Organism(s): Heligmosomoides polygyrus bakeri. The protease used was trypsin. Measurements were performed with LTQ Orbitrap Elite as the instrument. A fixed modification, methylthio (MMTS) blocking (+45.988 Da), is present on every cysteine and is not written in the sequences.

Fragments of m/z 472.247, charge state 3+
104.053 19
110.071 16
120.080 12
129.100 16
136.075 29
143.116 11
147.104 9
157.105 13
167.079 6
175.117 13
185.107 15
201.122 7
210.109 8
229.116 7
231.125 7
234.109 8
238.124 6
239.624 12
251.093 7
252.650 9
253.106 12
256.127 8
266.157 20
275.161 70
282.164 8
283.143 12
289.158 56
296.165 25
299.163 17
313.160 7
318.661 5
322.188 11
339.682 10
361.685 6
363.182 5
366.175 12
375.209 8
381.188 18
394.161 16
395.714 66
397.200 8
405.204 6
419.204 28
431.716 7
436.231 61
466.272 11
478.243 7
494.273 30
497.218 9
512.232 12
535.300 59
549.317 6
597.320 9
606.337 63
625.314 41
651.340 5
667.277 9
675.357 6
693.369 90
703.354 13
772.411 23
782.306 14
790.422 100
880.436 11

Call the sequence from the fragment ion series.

In neutral form, the 3+ precursor at m/z 472.247 has a mass of 1413.719 Da.

y ladder, starting at 19.018 for water plus a proton, read from the C-terminus:
y1 175.117: +156.099 = R
y2 322.188: +147.071 = F
y3 436.231: +114.043 = N
y4 535.300: +99.069 = V
y5 606.337: +71.037 = A
y6 693.369: +87.032 = S
y7 790.422: +97.053 = P
Going from the last y ion to the whole peptide (MH+): 624.30 = a gap of unknown composition

The b ions, taken from the N-terminus, build up from a proton (1.007):
b 381.188: +380.181 = a gap of unknown composition
b 494.273: +113.085 = L/I
b 625.314: +131.041 = M
b 880.436: +255.122 = a gap of unknown composition

These singly charged ions give only part of the sequence: [gap 380.181]LMPSAVNFR. Read L as L or I.

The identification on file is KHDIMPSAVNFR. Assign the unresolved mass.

The gap of 380.181 is KHD, calculated 380.181.
Whole peptide: calculated 1413.719 Da, measured 1413.719.

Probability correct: 0.99
Ion assignments: 104.05 is imm. M, 110.07 is imm. H, 120.08 is imm. F, 175.12 is y1, 256.13 is PSA internal, 313.16 is b5²⁺, 322.19 is y2, 361.69 is b6²⁺, 363.18 is b3-H2O, 366.18 is HDI internal, 381.19 is b3, 395.71 is y7²⁺, 405.20 is b7²⁺, 419.20 is y3-NH3, 431.72 is b8-H2O²⁺, 436.23 is y3, 494.27 is b4, 497.22 is HDIM internal, 535.30 is y4, 597.32 is a5, 606.34 is y5, 625.31 is b5, 675.36 is y6-H2O, 693.37 is y6, 772.41 is y7-H2O, 790.42 is y7, 880.44 is b8